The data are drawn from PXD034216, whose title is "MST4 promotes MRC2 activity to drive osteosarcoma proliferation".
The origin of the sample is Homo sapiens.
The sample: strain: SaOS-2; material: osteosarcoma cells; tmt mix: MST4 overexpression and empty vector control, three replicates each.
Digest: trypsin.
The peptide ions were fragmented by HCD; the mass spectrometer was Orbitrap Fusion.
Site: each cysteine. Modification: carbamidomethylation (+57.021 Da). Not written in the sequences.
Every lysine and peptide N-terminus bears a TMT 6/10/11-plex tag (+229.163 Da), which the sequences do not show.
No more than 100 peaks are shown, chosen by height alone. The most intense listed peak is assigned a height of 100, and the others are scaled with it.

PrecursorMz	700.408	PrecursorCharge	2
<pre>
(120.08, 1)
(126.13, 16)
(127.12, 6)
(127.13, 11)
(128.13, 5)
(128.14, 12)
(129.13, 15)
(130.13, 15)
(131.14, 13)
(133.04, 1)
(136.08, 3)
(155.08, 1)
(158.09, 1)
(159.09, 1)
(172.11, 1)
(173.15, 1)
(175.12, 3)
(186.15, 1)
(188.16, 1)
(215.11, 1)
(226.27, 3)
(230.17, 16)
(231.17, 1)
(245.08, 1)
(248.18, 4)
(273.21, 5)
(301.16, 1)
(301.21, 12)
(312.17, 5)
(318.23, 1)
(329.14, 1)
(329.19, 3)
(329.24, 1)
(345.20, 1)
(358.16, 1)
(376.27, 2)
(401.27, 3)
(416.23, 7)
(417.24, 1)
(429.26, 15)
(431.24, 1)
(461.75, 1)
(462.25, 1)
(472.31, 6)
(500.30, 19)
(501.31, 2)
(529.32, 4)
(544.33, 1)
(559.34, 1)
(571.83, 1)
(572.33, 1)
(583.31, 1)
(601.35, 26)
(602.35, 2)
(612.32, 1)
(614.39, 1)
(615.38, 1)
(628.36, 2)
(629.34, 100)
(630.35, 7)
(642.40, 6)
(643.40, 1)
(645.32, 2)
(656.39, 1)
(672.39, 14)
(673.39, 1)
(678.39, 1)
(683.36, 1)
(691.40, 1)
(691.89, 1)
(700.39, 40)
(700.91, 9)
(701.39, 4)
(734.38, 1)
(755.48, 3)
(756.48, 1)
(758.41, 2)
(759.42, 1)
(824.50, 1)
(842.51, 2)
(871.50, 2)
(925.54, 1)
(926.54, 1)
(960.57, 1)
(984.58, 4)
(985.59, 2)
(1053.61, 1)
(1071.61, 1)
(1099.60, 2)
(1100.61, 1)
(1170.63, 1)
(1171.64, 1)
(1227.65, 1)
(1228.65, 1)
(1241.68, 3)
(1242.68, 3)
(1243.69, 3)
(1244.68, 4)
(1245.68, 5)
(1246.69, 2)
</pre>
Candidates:
* ADLLLSTQPGR - 99%
PTMs: only the fixed ones; Molecular formula: C58[13C]4H107N16[15N]O19; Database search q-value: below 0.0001; Protein match: Amino acid transporter heavy chain SLC3A2 (SLC3A2, P08195); Residues: 593-603; Protein's organism: Homo sapiens; Residues whose order the peaks leave open: T7-Q8, P9-G10
Fragment annotation: {"126.13": "tag reporter", "127.12": "tag reporter", "127.13": "tag reporter", "128.13": "tag reporter", "128.14": "tag reporter", "129.13": "tag reporter", "130.13": "tag reporter", "131.14": "tag reporter", "158.09": "y1-NH3", "175.12": "y1", "215.11": "y2-NH3", "230.17": "whole tag", "231.17": "whole tag isotope", "273.21": "a1", "301.21": "b1", "312.17": "y3-NH3", "329.19": "y3", "416.23": "b2", "417.24": "b2 isotope", "501.31": "a3", "529.32": "b3", "642.40": "b4", "643.40": "b4 isotope", "645.32": "y6", "691.40": "p-H2O^2+", "755.48": "b5", "758.41": "y7", "759.42": "y7 isotope", "824.50": "b6-H2O", "842.51": "b6", "871.50": "y8", "925.54": "b7-H2O", "926.54": "b7-H2O isotope", "984.58": "y9", "985.59": "y9 isotope", "1053.61": "b8-H2O", "1071.61": "b8", "1099.60": "y10", "1100.61": "y10 isotope"}